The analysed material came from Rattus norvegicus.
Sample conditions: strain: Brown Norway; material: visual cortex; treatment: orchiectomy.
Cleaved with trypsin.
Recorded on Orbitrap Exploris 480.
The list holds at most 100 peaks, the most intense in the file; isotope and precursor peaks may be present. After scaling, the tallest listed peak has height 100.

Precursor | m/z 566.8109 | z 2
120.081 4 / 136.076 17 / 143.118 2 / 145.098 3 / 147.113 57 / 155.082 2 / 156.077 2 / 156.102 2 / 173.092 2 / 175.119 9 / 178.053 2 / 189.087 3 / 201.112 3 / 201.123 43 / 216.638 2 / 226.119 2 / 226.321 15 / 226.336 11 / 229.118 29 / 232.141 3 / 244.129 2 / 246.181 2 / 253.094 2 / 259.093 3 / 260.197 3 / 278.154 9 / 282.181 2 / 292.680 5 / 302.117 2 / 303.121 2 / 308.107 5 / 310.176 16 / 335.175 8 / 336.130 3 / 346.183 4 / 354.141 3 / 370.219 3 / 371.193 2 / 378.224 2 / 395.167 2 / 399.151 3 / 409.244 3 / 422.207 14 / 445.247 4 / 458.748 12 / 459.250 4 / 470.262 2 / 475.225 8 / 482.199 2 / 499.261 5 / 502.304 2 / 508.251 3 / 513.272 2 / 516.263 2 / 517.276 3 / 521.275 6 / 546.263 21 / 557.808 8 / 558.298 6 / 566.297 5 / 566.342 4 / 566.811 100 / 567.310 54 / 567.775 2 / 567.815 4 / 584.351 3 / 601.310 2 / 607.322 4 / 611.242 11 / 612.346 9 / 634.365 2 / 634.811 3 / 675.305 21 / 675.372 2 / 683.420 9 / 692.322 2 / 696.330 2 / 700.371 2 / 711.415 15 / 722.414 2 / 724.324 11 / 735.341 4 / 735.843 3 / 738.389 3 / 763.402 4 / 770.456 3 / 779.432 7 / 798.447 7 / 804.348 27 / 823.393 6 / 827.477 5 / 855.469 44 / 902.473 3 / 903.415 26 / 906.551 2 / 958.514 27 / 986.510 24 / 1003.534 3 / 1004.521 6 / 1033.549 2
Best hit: VNREIVSGMK
Estimated probability: 0.99
Not ruled out: none
Mods: none
Chemical formula: C47H85N15O15S
Calculated monoisotopic mass: 1131.6070 Da
Error: +0.2 ppm
Share of listed intensity explained: 50%
Bond coverage: 8 of 9
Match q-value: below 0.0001
Neutral mass: 1131.607 Da
Order taken from the database: N2-R3
Peak labels: 147.113 y1 | 226.119 VSG-H2O internal | 244.129 VSG internal | 278.154 y2 | 335.175 y3 | 370.219 b3 | 422.207 y4 | 499.261 b4 | 517.276 y9^2+ | 521.275 y5 | 557.808 p-H2O^2+ | 558.298 p-NH3^2+ | 566.811 p^2+ | 567.310 p^2+ isotope | 567.815 p^2+ 2nd isotope | 584.351 a5 | 612.346 b5 | 634.365 y6 | 683.420 a6 | 711.415 b6 | 763.402 y7 | 770.456 a7 | 798.447 b7 | 827.477 a8 | 855.469 b8 | 902.473 y8-NH3 | 958.514 a9 | 986.510 b9 | 1033.549 y9
Probably mixed in: EVVEEAENGR (2+), giving 175.119 y1 | 229.118 b2 | 232.141 y2 | 346.183 y3 | 475.225 y4 | 546.263 y5 | 675.305 y6 | 804.348 y7 | 903.415 y8